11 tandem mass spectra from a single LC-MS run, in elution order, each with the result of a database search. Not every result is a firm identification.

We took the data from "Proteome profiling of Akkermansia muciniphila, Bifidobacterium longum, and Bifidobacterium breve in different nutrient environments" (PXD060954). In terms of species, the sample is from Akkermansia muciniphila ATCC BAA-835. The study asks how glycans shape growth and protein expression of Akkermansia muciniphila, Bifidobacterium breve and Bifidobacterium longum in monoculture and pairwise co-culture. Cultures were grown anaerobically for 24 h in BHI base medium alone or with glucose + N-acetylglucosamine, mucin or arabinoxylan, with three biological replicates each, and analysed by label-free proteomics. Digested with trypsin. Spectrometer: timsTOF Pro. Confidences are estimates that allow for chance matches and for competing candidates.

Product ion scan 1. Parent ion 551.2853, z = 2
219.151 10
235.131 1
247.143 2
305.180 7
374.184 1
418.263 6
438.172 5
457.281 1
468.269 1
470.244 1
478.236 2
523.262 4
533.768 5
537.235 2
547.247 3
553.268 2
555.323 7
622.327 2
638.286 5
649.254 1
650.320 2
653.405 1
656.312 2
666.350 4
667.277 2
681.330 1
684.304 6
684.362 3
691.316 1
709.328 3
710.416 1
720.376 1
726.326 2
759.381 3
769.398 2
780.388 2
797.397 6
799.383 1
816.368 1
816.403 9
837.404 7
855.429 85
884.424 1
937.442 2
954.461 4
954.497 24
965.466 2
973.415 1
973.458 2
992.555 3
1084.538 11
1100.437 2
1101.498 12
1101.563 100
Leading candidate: FVGNEHISAK 0.99
Explained intensity: 75%
Cleavage: one end was not made by the enzyme
Annotated peaks: y3 = 305.180; y4 = 418.263; y5 = 555.323; y6 = 684.362; y8 = 855.429; y9 = 954.497; b2 = 247.143; b5 = 547.247; b6 = 684.304; b7 = 797.397; b8 = 884.424; b9++ = 478.236; y6-H2O = 666.350; y7-H2O = 780.388; b6-NH3 = 667.277; b9-H2O = 937.442; a2 = 219.151; a6 = 656.312; a7 = 769.398; p = 1101.563; internal GNEH = 438.172

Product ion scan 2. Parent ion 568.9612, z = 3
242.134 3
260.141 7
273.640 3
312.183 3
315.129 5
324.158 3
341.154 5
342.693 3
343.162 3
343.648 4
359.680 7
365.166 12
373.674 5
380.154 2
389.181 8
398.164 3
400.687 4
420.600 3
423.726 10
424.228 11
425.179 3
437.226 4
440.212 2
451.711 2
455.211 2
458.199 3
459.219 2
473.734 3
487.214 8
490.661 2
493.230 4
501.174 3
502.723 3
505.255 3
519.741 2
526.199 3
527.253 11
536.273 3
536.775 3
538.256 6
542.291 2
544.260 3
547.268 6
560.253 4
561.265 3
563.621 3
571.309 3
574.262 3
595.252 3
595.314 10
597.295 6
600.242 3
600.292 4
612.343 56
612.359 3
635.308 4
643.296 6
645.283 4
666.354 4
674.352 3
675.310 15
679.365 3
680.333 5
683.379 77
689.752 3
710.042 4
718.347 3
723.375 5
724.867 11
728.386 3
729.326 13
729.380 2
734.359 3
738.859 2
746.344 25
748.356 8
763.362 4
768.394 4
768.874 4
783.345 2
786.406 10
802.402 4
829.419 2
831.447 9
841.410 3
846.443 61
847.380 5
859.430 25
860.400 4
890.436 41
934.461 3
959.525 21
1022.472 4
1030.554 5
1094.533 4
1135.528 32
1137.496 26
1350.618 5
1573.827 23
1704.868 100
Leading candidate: MKEGQTAIYALTGPS(-h2o)R 0.50; else MKEGQTAIYALT(-h2o)GPSR 0.35
Annotated peaks (top candidate): y6 = 612.343; y7 = 683.379; y8 = 846.443; y8++ = 423.726; y9 = 959.525; y10 = 1030.554; y14++ = 723.375; y15 = 1573.827; b2 = 260.141; b3 = 389.181; b5 = 574.262; b6 = 675.310; b7 = 746.344; b7++ = 373.674; b8 = 859.430; b10++ = 547.268; y6-NH3 = 595.314; y7-NH3 = 666.354; y8-NH3 = 829.419; b7-NH3 = 729.326; b7-NH3++ = 365.166; a7 = 718.347; p = 1704.868; internal EGQ = 315.129

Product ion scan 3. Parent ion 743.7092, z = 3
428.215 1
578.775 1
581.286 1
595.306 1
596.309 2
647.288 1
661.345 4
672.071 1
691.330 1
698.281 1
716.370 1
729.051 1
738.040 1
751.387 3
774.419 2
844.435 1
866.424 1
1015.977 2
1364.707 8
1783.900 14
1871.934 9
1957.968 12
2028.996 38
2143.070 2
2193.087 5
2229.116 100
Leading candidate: SIASSPNAHPEQVHLC(cam)VGAVR 0.90
Explained intensity: 85%
Cleavage: one end was not made by the enzyme
Annotated peaks: y6 = 661.345; y7 = 774.419; y12 = 1364.707; y13++ = 751.387; y16 = 1783.900; y18 = 1957.968; y19 = 2028.996; b5-H2O = 428.215; p-NH3+++ = 738.040; p = 2229.116

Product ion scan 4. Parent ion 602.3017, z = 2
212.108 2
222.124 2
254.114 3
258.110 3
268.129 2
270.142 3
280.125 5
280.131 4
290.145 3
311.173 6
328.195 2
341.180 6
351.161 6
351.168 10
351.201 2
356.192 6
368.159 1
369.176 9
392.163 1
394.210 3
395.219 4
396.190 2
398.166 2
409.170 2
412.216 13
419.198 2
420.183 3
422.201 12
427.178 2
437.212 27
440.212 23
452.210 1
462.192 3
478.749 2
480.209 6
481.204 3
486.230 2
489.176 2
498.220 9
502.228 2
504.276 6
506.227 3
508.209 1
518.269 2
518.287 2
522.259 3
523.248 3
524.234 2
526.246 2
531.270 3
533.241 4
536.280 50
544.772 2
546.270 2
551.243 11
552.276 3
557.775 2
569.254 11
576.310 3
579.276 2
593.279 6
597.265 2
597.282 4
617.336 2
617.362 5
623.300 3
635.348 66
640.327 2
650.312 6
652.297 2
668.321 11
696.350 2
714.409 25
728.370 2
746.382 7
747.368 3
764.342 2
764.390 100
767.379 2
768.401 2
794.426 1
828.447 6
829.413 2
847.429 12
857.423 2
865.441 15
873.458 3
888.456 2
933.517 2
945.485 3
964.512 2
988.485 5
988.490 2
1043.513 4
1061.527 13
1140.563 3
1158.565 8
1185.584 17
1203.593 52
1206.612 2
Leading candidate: AAN(-nh3)VTEVVFDR 0.75
Annotated peaks: y2 = 290.145; y3 = 437.212; y4 = 536.280; y5 = 635.348; y6 = 764.390; y7 = 865.441; y8 = 964.512; y9 = 1061.527; y9++ = 531.270; b5 = 440.212; b6 = 569.254; b7 = 668.321; b8 = 767.379; y3-H2O = 419.198; y3-NH3 = 420.183; y4-H2O = 518.269; y5-H2O = 617.336; y6-H2O = 746.382; y6-NH3 = 747.368; y7-H2O = 847.429; y9-H2O = 1043.513; y9-H2O++ = 522.259; y10-H2O++ = 557.775; b5-H2O = 422.201; b6-H2O = 551.243; b7-H2O = 650.312; a5 = 412.216; a7 = 640.327; p = 1203.593; internal AN(-nh3)V = 268.129; internal AN(-nh3)VT = 369.176; internal N(-nh3)VTE = 427.178

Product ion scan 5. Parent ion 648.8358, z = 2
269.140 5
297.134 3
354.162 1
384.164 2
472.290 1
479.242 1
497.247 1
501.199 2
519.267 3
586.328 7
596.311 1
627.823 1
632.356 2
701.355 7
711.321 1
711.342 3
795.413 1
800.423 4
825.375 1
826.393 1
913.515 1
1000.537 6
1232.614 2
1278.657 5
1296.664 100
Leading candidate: no peptide assigned

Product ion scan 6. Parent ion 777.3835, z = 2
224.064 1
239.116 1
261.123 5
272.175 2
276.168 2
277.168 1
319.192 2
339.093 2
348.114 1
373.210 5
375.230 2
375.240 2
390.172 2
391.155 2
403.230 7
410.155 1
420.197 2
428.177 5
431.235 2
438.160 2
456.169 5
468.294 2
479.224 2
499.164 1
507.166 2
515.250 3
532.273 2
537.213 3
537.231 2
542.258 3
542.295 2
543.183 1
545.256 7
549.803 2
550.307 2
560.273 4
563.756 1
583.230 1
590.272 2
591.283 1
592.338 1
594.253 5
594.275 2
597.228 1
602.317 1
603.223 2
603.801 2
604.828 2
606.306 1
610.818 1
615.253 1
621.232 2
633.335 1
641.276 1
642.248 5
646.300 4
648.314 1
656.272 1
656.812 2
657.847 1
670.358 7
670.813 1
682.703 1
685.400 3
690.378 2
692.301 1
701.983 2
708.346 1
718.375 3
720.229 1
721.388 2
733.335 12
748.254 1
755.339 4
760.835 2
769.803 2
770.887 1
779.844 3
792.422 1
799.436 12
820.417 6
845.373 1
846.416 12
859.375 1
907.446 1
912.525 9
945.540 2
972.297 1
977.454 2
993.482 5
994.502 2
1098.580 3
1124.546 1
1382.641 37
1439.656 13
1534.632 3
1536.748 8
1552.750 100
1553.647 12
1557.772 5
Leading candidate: N(-nh3)GSDVWLNNPVVTR 0.40
Annotated peaks: y2 = 276.168; y3 = 375.230; y6 = 685.400; y7 = 799.436; y8 = 912.525; y9 = 1098.580; y9++ = 549.803; b5 = 456.169; b6 = 642.248; b7 = 755.339; b3-H2O = 224.064; b4-H2O = 339.093; b5-H2O = 438.160; a5 = 428.177; y9++ isotope = 550.307

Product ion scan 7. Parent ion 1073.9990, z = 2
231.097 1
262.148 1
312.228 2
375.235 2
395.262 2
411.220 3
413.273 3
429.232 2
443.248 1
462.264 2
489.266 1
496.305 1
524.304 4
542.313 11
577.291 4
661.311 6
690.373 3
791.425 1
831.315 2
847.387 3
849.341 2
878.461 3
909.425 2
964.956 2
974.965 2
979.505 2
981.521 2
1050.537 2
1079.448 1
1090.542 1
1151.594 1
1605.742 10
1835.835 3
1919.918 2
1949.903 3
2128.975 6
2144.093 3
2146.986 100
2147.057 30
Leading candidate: SMGN(deam)GNSSLFTATSTIDSLSR 0.65; else SMGNGN(deam)SSLFTATSTIDSLSR 0.15
Annotated peaks (top candidate): y2 = 262.148; y3 = 375.235; y4 = 462.264; y5 = 577.291; y6 = 690.373; y7 = 791.425; y8 = 878.461; y9 = 979.505; y10 = 1050.537; y11 = 1151.594; y19++ = 964.956; b9 = 849.341; b9-H2O = 831.315; b11-H2O = 1079.448; p = 2146.986

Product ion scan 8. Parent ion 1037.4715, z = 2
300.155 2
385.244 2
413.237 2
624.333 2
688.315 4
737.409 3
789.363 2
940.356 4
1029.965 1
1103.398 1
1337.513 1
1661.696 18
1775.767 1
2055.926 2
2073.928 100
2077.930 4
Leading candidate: LEGIPNLSFYC(triox)TGGHFDR 0.40
Annotated peaks: y6 = 688.315; y7 = 789.363; y8 = 940.356; y11 = 1337.513; y14 = 1661.696; b3 = 300.155; b4 = 413.237; b6 = 624.333; b7 = 737.409; a4 = 385.244; p = 2073.928

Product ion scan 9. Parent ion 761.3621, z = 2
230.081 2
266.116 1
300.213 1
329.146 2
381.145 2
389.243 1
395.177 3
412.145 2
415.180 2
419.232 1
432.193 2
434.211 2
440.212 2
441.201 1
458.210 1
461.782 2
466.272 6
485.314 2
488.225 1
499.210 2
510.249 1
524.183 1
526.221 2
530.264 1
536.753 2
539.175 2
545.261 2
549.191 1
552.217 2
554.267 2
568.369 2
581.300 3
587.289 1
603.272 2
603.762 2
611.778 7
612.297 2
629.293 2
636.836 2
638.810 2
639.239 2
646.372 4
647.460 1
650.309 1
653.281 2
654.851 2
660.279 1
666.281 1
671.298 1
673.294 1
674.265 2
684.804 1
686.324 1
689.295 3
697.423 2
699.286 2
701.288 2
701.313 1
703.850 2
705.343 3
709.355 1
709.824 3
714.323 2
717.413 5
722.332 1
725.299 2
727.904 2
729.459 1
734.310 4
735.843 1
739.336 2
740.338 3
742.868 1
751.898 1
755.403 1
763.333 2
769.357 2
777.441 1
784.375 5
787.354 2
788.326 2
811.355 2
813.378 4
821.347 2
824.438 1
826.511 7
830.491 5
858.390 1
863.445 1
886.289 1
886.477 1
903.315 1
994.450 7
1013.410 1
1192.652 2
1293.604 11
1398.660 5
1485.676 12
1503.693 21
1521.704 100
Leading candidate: DLADLFLEDYKR, carrying an aluminium ion in place of three protons (+23.958 Da) at an undetermined site 0.40
Annotated peaks: y3 = 466.272; y4 = 581.300; y5 = 734.310; y7 = 994.450; y8++ = 554.267; y9++ = 611.778; y10 = 1293.604; y11++ = 703.850; b4 = 415.180; y8-H2O++ = 545.261; y9-NH3++ = 603.272; b5-H2O = 510.249; p = 1521.704

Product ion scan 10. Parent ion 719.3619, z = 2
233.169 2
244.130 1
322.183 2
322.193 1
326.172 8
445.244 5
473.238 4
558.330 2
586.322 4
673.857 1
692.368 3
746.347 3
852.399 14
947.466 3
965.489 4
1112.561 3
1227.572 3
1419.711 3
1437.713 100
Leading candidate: PLDFLC(cam)QEIFR 0.99
Explained intensity: 95%
Annotated peaks: y2 = 322.183; y5 = 692.368; y6 = 852.399; y7 = 965.489; y8 = 1112.561; y9 = 1227.572; b3 = 326.172; b4 = 473.238; b5 = 586.322; b6 = 746.347; y7-H2O = 947.466; a4 = 445.244; a5 = 558.330; p = 1437.713

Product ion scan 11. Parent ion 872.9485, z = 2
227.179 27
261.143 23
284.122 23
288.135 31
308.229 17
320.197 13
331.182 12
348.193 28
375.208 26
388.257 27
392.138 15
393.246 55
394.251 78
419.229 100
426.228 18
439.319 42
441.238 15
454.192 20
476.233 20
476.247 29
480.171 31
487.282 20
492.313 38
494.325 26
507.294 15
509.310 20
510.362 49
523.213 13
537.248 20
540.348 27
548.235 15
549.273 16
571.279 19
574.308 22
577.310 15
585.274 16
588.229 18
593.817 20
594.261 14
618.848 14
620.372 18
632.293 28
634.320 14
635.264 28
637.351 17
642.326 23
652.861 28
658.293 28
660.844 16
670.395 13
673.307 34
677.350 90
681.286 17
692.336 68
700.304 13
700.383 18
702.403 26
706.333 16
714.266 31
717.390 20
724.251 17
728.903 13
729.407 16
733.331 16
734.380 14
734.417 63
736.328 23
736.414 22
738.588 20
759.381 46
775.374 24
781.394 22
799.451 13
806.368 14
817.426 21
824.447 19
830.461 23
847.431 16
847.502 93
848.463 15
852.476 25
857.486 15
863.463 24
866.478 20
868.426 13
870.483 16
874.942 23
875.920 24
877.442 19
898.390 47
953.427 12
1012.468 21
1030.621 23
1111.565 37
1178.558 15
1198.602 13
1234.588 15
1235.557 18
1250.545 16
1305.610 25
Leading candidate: ALYAQSC(triox)LLNQVFVK 0.90
Explained intensity: 25%
Annotated peaks: y3 = 393.246; y4 = 492.313; y5 = 620.372; y6 = 734.417; y7 = 847.502; y9 = 1111.565; y10 = 1198.602; b3 = 348.193; b4 = 419.229; b6 = 634.320; b8 = 898.390; y6-NH3 = 717.390; y7-NH3 = 830.461; b11-H2O = 1235.557; a3 = 320.197; internal LYAQ = 476.247; internal QSC(triox)L = 480.171